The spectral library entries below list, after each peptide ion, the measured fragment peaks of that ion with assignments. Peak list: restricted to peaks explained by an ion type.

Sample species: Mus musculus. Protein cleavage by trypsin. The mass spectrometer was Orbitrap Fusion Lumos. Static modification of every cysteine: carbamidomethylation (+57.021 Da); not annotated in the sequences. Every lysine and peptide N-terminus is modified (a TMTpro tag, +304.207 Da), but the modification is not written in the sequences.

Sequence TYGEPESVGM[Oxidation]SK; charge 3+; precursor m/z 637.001
755.3876;999 [b4]
538.3508;376 [y2]
678.4089;287 [y4-CH4SO]
296.1237;252 [internal-PES-H2O]
451.3191;249 [y1]
727.3925;218 [a4]
626.3455;197 [b3]
227.1021;169 [internal-EP]
406.2614;168 [b1]
1050.5028;136 [b7-H2O]
742.4070;125 [y4]
305.2139;124 [cleaved tag]
569.3245;118 [b2]
981.4819;97 [b6]
314.1339;90 [internal-PES]
199.1072;84 [internal-EP-CO]
520.3401;80 [y2-H2O]
621.3881;73 [y3-CH4SO]
1068.5133;64 [b7]
852.4400;44 [b5]
777.4769;36 [y5-CH4SO]
136.0753;36 [Imm-Y]
864.5082;33 [y6-CH4SO]
205.0637;31 [internal-GM[Oxidation]]
Estimated confidence: almost certain

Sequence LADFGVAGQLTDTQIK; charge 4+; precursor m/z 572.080
451.3188;999 [y1]
604.3610;683 [b3]
808.4506;581 [b5]
564.4028;452 [y2]
120.0803;261 [Imm-F]
418.2975;147 [b1]
257.1236;125 [internal-AGQ]
489.3344;110 [b2]
186.0867;105 [internal-GQ]
305.2136;96 [cleaved tag]
793.5081;81 [y4]
1009.5837;75 [y6]
217.0812;71 [internal-TD]
907.5189;62 [b6]
675.4354;61 [y3-NH3]
751.4282;57 [b4]
692.4611;55 [y3]
978.5557;48 [b7]
390.3026;45 [a1]
Estimated confidence: almost certain

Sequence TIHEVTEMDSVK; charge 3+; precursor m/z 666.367
519.3452;999 [b2]
110.0710;835 [Imm-H]
656.4041;820 [b3]
785.4462;780 [b4]
451.3191;653 [y1]
406.2614;395 [b1]
305.2139;357 [cleaved tag]
967.5515;185 [b6-H2O]
757.4518;142 [a4]
884.5146;139 [b5]
501.3349;124 [b2-H2O]
637.4193;119 [y3]
491.3504;104 [a2]
752.4452;90 [y4]
550.3877;78 [y2]
628.4088;74 [a3]
267.1083;68 [internal-HE]
856.5198;59 [a5]
231.0971;58 [internal-TE]
201.1230;54 [internal-VT]
Estimated confidence: almost certain

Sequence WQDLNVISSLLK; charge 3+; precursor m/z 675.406
961.5034;999 [b5]
734.3776;908 [b3]
1060.5720;820 [b6]
451.3191;793 [y1]
564.4030;706 [y2]
847.4615;433 [b4]
851.5499;228 [y5]
619.3510;217 [b2]
491.2928;180 [b1]
764.5182;132 [y4]
677.4866;112 [y3]
305.2138;111 [cleaved tag]
933.5092;64 [a5]
201.1228;64 [internal-IS]
228.1337;63 [internal-LN]
819.4666;60 [a4]
964.6340;59 [y6]
717.3513;58 [b3-NH3]
1032.5769;47 [a6]
229.1177;40 [internal-DL]
343.1604;36 [internal-DLN]
1329.7068;35 [b9-H2O]
1173.6569;31 [b7]
Estimated confidence: almost certain

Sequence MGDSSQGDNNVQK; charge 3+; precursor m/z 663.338
451.3192;999 [y1]
608.3022;869 [b3]
579.3775;805 [y2]
562.3514;447 [y2-NH3]
305.2139;436 [cleaved tag]
695.3340;405 [b4]
782.3663;338 [b5]
436.2542;329 [b1]
764.3553;302 [b5-H2O]
910.4238;287 [b6]
561.3672;274 [y2-H2O]
1082.4716;209 [b8]
678.4460;181 [y3]
677.3234;166 [b4-H2O]
493.2755;158 [b2]
754.3710;128 [a5]
967.4470;99 [b7]
667.3392;90 [a4]
408.2597;88 [a1]
882.4299;88 [a6]
1196.5150;70 [b9]
1293.5305;70 [b10-NH3]
1065.4496;67 [b8-NH3]
229.0926;65 [internal-NN]
Estimated confidence: almost certain